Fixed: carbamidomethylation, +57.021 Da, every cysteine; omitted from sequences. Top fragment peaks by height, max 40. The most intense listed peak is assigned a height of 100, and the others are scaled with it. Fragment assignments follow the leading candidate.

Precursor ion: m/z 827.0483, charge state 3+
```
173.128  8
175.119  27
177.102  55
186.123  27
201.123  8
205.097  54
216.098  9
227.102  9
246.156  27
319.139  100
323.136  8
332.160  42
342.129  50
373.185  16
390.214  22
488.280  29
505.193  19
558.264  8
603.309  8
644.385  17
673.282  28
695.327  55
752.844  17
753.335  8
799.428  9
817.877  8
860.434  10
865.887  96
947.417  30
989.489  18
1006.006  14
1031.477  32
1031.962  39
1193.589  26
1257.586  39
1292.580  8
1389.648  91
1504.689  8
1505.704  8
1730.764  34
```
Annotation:
y1 175.119
y2 246.156
y11 1292.580
y12²⁺ 695.327
y13 1504.689
y13²⁺ 752.844
y15 1730.764
y15²⁺ 865.887
y16²⁺ 947.417
y18²⁺ 1031.477
b2 205.097
b3 319.139
b13 1389.648
a2 177.102
internal-PE 227.102
internal-PAY 332.160
internal-PED 342.129
internal-YPED 505.193
internal-PAYPED 673.282
y13 13C 1505.704
Possible peptides:
#1 GFNVPAYPEDPTTDEEKDVEAR - 99%
Molecular formula: C107H159N27O41
Calculated mass: 2478.1187 Da
Cleavages seen: 11 of 21
Neutral mass: 2478.123 Da

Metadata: The enzyme used for digestion was trypsin. Analysis was carried out on Q Exactive.